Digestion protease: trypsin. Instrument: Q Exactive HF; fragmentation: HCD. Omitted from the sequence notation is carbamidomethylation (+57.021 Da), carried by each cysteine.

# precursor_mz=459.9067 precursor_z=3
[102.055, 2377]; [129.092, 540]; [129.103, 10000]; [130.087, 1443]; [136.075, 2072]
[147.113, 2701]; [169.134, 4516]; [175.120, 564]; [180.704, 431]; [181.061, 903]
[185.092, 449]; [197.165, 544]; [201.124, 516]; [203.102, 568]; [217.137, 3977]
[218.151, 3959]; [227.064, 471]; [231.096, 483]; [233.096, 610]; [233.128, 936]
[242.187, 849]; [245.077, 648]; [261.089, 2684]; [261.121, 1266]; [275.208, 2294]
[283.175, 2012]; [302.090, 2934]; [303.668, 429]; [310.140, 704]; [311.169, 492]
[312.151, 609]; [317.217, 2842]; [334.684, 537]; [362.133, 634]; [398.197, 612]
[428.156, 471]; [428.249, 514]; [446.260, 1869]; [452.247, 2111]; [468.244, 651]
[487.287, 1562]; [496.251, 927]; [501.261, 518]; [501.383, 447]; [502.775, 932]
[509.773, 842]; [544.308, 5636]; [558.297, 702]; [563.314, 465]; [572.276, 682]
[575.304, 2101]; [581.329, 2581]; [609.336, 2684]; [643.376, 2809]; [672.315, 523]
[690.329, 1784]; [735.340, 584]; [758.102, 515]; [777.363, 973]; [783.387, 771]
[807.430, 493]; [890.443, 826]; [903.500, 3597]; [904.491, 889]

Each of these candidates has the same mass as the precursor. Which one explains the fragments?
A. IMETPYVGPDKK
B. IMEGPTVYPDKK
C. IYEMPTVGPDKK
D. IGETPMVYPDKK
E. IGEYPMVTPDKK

A, which is IMETPYVGPDKK.

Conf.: firm, 99%
Identified fragments:
147.113	y1
275.208	y2
487.287	y4
544.308	y5
643.376	y6
903.500	y8
452.247	y8++
502.775	y9++
572.276	b5
735.340	b6
129.103	y1-H2O
130.087	y1-NH3
558.297	y10-H2O++
217.137	a2
102.055	immonium E
136.075	immonium Y